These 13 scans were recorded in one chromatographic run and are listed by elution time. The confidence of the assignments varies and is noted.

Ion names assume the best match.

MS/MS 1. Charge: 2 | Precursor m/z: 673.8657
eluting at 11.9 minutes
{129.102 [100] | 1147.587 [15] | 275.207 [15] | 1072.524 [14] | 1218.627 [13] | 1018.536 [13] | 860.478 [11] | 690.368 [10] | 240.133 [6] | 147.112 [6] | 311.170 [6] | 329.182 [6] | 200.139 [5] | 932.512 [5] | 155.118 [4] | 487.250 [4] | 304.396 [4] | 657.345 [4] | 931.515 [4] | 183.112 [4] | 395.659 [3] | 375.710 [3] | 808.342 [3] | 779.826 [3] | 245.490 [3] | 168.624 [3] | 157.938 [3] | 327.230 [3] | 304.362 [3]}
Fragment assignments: 147.112 [y1], 275.207 [y2], 690.368 [y6], 860.478 [y8], 931.515 [y9], 1018.536 [y10], 1147.587 [y11], 1218.627 [y12], 200.139 [b2], 329.182 [b3], 487.250 [b5], 657.345 [b7], 1072.524 [b11], 129.102 [y1-18], 183.112 [b2-17], 311.170 [b3-18]
Best hit: KAESAGLSQAEKK
How sure: very high, 99%
Molecular formula: C56H99N17O21; Calculated monoisotopic mass: 1345.7201 Da

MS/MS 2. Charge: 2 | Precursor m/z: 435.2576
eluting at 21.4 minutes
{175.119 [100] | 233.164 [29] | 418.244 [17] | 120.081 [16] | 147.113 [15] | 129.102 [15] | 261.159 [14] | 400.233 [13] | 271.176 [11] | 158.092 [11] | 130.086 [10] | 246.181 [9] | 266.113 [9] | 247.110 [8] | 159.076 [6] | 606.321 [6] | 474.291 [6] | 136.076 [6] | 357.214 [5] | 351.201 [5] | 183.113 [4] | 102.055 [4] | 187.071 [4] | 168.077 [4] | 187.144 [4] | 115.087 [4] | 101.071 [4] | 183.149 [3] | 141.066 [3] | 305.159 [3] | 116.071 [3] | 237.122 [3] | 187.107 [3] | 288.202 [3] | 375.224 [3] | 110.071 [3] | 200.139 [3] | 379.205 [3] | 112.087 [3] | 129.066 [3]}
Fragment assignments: 147.113 [y1], 246.181 [y2], 375.224 [y3], 474.291 [y4], 129.102 [y1-18], 130.086 [y1-17], 357.214 [y3-18], 168.077 [b2-18], 266.113 [b3-17], 379.205 [b4-17], 606.321 [b6-18], 101.071 [a1], 158.092 [a2], 102.055 [imm(E)]
Best hit: QGPLVEVK
How sure: high, 90%
Molecular formula: C39H68N10O12; Calculated monoisotopic mass: 868.5018 Da; Protein: Uncharacterized protein (PCOR1329_LOCUS37455, A0ABN9TBY1); Residues: 1038-1045

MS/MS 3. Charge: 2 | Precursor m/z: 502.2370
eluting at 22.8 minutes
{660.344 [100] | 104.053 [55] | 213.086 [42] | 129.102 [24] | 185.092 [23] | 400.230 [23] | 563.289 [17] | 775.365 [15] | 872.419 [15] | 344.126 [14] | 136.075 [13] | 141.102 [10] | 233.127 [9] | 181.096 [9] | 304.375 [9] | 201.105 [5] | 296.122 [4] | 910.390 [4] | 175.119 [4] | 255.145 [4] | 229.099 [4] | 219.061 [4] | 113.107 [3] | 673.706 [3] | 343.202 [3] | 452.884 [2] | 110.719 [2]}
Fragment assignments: 175.119 [y1], 400.230 [y4], 563.289 [y5], 660.344 [y6], 775.365 [y7], 872.419 [y8], 229.099 [b2], 344.126 [b3], 255.145 [y2-17], 201.105 [a2], 185.092 [int. PD-28], 213.086 [int. PD], 104.053 [imm(M)], 136.075 [imm(Y)]
Best hit: MPDPYGAPR
How sure: very high, 98%
Molecular formula: C44H66N12O13S; Calculated monoisotopic mass: 1002.4593 Da

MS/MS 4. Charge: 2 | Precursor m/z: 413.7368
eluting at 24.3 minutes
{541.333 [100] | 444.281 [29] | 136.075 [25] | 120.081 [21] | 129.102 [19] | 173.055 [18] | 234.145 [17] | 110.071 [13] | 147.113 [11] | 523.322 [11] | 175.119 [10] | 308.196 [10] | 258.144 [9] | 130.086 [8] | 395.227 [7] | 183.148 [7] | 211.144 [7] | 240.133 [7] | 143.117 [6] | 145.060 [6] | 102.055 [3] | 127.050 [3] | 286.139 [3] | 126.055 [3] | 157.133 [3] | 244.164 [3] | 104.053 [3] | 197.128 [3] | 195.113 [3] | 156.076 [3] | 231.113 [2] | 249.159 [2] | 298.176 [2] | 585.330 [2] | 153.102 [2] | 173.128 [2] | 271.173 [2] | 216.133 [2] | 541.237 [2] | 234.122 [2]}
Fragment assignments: 147.113 [y1], 234.145 [y2], 444.281 [y4], 541.333 [y5], 271.173 [y5^2], 173.055 [b2], 286.139 [b3], 129.102 [y1-18], 130.086 [y1-17], 216.133 [y2-18], 523.322 [y5-18], 145.060 [a2], 258.144 [a3], 183.148 [int. LP-28], 195.113 [int. PP], 211.144 [int. LP], 298.176 [int. PIS], 308.196 [int. LPP], 395.227 [int. PPIS]
Best hit: DGLPPISK
How sure: moderate, 80%

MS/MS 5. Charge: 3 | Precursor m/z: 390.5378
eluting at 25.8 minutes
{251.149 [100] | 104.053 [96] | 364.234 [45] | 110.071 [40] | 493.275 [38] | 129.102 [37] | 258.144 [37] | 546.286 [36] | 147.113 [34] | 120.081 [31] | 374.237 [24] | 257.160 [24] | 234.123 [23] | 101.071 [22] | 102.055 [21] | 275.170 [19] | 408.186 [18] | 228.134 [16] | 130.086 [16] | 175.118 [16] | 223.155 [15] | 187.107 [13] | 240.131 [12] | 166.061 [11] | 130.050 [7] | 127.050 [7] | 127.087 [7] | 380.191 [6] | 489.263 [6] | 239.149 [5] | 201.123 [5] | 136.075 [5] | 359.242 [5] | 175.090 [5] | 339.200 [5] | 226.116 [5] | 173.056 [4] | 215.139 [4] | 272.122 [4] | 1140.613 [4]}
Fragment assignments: 147.113 [y1], 275.170 [y2], 374.237 [y3], 489.263 [y4], 546.286 [y5], 251.149 [b2], 364.234 [b3], 493.275 [b4], 129.102 [y1-18], 130.086 [y1-17], 257.160 [y2-18], 258.144 [y2-17], 223.155 [a2], 173.056 [int. GD], 228.134 [int. VQ], 272.122 [int. GDV], 380.191 [int. HLE], 101.071 [imm(Q)], 102.055 [imm(E)], 104.053 [imm(M)], 110.071 [imm(H)]
Best hit: LHLEMGDVQK
How sure: very high, 99%
Molecular formula: C50H84N14O16S; Calculated monoisotopic mass: 1168.5910 Da; Protein: COP9 signalosome complex subunit 2 (PCOR1329_LOCUS44665, A0ABN9U616); Residues: 162-171

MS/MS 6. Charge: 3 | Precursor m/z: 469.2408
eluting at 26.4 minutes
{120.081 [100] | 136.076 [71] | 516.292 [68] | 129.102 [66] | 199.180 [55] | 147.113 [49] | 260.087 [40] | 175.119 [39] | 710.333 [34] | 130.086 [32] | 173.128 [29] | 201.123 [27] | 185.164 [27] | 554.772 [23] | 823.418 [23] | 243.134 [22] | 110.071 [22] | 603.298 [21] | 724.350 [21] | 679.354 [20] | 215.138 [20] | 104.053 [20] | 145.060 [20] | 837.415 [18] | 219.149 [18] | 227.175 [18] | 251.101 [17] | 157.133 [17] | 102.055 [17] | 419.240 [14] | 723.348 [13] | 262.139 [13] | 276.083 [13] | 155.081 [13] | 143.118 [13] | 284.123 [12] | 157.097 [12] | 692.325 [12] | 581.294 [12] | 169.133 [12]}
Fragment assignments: 175.119 [y1], 554.772 [y9^2], 603.298 [y10^2], 201.123 [b2], 173.128 [a2], 284.123 [int. PGE], 102.055 [imm(E)], 120.081 [imm(F)]
Best hit: ISPGEESIDRFR
How sure: low, 60%

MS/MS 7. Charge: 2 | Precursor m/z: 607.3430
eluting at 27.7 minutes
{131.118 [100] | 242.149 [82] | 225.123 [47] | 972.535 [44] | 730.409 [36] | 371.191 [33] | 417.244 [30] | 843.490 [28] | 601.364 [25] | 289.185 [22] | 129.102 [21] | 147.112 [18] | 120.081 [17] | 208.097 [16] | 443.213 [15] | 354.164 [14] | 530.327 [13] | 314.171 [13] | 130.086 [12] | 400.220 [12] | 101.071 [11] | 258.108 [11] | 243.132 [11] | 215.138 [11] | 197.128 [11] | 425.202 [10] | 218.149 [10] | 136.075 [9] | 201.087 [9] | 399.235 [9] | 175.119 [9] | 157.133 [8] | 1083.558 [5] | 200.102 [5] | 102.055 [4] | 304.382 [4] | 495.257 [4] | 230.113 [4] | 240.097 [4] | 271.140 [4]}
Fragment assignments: 147.112 [y1], 218.149 [y2], 289.185 [y3], 417.244 [y4], 530.327 [y5], 601.364 [y6], 730.409 [y7], 843.490 [y8], 972.535 [y9], 242.149 [b2], 371.191 [b3], 129.102 [y1-18], 130.086 [y1-17], 399.235 [y4-18], 400.220 [y4-17], 1083.558 [y10-17], 225.123 [b2-17], 354.164 [b3-17], 200.102 [int. QA], 201.087 [int. EA], 215.138 [int. EI-28], 230.113 [int. QE-28], 240.097 [int. QE-18], 243.132 [int. EI], 258.108 [int. QE], 271.140 [int. QAA], 314.171 [int. IEA], 443.213 [int. EIEA], 101.071 [imm(Q)], 102.055 [imm(E)]
Best hit: LQEIEAIQAAK
How sure: very high, 99%
Molecular formula: C53H92N14O18; Calculated monoisotopic mass: 1212.6714 Da; Protein: Uncharacterized protein (PCOR1329_LOCUS69163, A0ABN9WNY3); Residues: 336-346

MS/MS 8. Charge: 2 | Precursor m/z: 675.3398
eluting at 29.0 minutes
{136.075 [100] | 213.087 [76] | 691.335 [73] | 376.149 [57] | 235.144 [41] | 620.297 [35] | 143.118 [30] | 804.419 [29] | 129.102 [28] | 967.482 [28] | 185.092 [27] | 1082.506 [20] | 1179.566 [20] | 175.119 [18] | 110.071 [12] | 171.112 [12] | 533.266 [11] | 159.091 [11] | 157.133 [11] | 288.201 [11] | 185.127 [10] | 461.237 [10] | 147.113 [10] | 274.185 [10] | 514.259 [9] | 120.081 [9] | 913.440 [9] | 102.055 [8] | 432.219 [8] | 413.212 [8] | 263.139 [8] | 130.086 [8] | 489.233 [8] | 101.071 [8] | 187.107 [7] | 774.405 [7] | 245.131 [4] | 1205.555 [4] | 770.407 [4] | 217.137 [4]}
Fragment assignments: 175.119 [y1], 432.219 [y4], 533.266 [y5], 620.297 [y6], 691.335 [y7], 804.419 [y8], 967.482 [y9], 1082.506 [y10], 1179.566 [y11], 171.112 [b2], 143.118 [a2], 157.133 [int. LA-28], 185.092 [int. PD-28], 185.127 [int. LA], 213.087 [int. PD], 376.149 [int. PDY], 489.233 [int. PDYL], 102.055 [imm(E)], 136.075 [imm(Y)]
Best hit: AVPDYLASTGAER
How sure: very high, 99%
Molecular formula: C58H92N16O21; Calculated monoisotopic mass: 1348.6623 Da; Protein: ATPTG10-like domain-containing protein (PCOR1329_LOCUS69107, A0ABN9WNQ5); Residues: 55-67

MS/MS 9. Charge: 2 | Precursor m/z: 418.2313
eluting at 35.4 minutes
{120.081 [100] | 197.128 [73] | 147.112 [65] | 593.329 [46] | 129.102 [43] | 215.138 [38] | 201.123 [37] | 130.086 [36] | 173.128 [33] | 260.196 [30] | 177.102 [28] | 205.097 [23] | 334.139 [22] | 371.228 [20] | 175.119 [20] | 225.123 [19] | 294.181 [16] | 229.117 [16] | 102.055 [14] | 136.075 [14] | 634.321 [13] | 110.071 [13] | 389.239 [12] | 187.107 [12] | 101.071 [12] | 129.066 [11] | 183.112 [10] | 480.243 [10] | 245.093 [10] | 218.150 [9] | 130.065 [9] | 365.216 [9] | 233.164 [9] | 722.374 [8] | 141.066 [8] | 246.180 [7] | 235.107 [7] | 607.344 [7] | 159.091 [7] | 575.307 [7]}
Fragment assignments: 147.112 [y1], 260.196 [y2], 389.239 [y3], 593.329 [y5], 129.102 [y1-18], 130.086 [y1-17], 371.228 [y3-18], 225.123 [b2-18], 102.055 [a1], 215.138 [a2], 177.102 [int. GF-28], 205.097 [int. GF], 334.139 [int. GFE], 120.081 [imm(F)]
Best hit: ELGFEIK
How sure: moderate, 80%

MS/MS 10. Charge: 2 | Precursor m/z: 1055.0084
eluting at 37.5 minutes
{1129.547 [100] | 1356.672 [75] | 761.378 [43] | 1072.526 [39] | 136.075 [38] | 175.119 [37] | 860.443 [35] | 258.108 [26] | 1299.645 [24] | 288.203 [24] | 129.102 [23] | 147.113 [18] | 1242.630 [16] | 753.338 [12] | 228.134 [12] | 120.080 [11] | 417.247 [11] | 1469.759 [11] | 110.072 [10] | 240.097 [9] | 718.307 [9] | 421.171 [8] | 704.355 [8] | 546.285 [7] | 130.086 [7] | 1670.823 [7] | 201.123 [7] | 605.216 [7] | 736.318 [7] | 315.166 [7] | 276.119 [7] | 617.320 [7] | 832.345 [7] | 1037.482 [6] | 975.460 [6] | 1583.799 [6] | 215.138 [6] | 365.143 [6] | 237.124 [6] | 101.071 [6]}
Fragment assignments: no assignments
Best hit: no reliable match

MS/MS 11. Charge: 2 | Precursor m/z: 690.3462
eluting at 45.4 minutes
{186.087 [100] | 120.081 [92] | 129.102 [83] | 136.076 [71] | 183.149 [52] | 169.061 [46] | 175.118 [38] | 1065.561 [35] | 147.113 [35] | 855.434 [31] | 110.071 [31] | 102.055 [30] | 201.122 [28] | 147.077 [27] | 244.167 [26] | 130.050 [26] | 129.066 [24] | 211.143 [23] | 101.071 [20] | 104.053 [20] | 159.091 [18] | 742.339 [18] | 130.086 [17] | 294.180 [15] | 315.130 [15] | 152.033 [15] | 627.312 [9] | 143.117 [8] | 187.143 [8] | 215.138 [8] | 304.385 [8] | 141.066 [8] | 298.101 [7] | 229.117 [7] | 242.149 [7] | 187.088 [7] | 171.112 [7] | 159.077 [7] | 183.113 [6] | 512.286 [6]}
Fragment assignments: 147.113 [y1], 294.180 [y2], 512.286 [y4], 627.312 [y5], 742.339 [y6], 1065.561 [y9], 186.087 [b2], 315.130 [b3], 129.102 [y1-18], 130.086 [y1-17], 169.061 [b2-17], 298.101 [b3-17], 183.149 [int. PI-28], 201.122 [int. ID-28], 211.143 [int. PI], 229.117 [int. ID], 101.071 [imm(Q)], 102.055 [imm(E)], 120.081 [imm(F)], 187.088 [b2 13C]
Best hit: GQEPIIDDAFFK
How sure: very high, 99%
Molecular formula: C64H94N14O20; Calculated monoisotopic mass: 1378.6769 Da; Protein: CS domain-containing protein (PCOR1329_LOCUS46790, A0ABN9UCL2); Residues: 52-63

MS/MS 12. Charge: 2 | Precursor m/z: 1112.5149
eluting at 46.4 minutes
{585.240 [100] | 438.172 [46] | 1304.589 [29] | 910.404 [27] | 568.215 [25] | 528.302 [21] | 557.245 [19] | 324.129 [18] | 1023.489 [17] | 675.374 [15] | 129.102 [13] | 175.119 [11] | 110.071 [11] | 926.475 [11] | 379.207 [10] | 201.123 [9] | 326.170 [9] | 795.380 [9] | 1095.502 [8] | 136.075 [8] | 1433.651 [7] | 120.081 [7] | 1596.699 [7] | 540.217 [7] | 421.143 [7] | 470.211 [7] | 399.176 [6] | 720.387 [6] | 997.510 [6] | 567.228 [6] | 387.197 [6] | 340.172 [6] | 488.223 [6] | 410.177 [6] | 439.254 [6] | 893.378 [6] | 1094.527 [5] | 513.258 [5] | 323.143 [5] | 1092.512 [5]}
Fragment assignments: 175.119 [y1], 379.207 [y3], 720.387 [y6], 1092.512 [y9], 1304.589 [y11], 1433.651 [y12], 1596.699 [y13], 201.123 [b2], 120.081 [imm(F)], 136.075 [imm(Y)]
Best hit: SLIGGEAYEPDEENPMIGFR
How sure: high, 90%
Molecular formula: C97H146N24O34S; Calculated monoisotopic mass: 2223.0154 Da; Protein: PEP-utilising enzyme C-terminal domain-containing protein (PCOR1329_LOCUS48170, A0ABN9UJS5); Residues: 189-208

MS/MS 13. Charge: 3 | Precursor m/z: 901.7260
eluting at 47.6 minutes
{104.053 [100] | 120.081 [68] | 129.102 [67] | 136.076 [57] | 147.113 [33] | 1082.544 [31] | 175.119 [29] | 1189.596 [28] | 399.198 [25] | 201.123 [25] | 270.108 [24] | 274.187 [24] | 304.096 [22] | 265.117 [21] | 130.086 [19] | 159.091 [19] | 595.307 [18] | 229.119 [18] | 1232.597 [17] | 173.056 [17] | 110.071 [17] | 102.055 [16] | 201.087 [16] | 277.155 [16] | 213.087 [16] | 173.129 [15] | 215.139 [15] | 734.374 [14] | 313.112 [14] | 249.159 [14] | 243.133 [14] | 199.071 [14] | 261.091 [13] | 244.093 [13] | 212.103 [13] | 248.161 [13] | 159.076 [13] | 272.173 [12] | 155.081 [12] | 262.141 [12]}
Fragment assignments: no assignments
Best hit: not identified

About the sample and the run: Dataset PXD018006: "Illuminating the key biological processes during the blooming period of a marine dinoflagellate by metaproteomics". Taxon: Prorocentrum donghaiense. Trypsin digestion, Strata-X C18 desalting, high-pH reversed-phase fractionation into 10 fractions, each analysed twice by nano-LC-MS/MS on a Q Exactive HF, data-dependent top-30 acquisition, label-free. The sample: material: cells (field phytoplankton); setting: coastal sea, dinoflagellate bloom area; extract: tryptic peptides, high-pH reversed-phase fraction. Proteolytic enzyme: trypsin. The fragmentation method was HCD, and the measurements were made on Q Exactive HF.